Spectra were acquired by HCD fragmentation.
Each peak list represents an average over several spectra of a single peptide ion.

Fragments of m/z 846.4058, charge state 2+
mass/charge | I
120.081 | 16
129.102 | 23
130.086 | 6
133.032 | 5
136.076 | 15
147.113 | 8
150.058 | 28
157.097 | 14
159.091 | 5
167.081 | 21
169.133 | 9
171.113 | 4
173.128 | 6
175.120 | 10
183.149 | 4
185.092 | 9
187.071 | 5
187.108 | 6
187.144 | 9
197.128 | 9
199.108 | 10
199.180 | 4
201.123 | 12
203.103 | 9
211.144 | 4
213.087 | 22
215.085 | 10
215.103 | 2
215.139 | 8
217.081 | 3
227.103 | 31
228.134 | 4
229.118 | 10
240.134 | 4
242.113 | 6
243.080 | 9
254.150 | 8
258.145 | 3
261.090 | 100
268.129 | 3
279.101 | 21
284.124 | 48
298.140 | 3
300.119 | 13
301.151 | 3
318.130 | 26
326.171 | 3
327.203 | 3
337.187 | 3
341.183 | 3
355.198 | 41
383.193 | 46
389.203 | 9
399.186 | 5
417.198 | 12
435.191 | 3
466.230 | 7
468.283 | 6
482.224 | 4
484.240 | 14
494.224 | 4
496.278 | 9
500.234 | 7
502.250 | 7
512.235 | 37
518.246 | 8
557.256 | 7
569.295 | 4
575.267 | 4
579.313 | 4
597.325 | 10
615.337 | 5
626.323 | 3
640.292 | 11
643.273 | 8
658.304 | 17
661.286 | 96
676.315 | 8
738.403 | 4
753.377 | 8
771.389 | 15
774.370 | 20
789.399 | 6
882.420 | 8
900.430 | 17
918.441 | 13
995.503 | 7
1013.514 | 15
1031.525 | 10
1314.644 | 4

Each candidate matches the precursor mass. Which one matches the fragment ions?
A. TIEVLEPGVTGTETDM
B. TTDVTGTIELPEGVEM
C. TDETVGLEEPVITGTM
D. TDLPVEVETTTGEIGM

B fits best.

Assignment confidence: 99%
Fragment ions:
- 150.058: y1+ +M
- 279.101: y2+ +E
- 435.191: y4+ +GV
- 661.286: y6+ +PE
- 774.370: y7+ +L
- 203.103: b2+ +TT
- 318.130: b3+ +D
- 417.198: b4+ +V
- 518.246: b5+ +T
- 575.267: b6+ +G
- 676.315: b7+ +T
- 789.399: b8+ +I
- 918.441: b9+ +E
- 1031.525: b10+ +L
- 1314.644: b13+ +PEG
- 261.090: y2-H2O+
- 643.273: y6-H2O+
- 185.092: b2-H2O+
- 300.119: b3-H2O+
- 399.186: b4-H2O+
- 500.234: b5-H2O+
- 557.256: b6-H2O+
- 658.304: b7-H2O+
- 771.389: b8-H2O+
- 900.430: b9-H2O+
- 1013.514: b10-H2O+
- 389.203: a4+
- 129.102: int. GV-CO
- 157.097: int. GV
- 173.128: int. VT-CO
- 183.149: int. LP-CO
- 187.071: int. EG
- 187.108: int. DV-CO
- 187.144: int. TI-CO
- 197.128: int. TI-H2O
- 199.108: int. PE-CO
- 201.123: int. VT
- 211.144: int. LP
- 215.103: int. DV
- 215.139: int. TI
- 217.081: int. TD
- 227.103: int. PE
- 229.118: int. VE
- 240.134: int. VTG-H2O
- 258.145: int. VTG
- 284.124: int. PEG
- 383.193: int. PEGV
- 512.235: int. PEGVE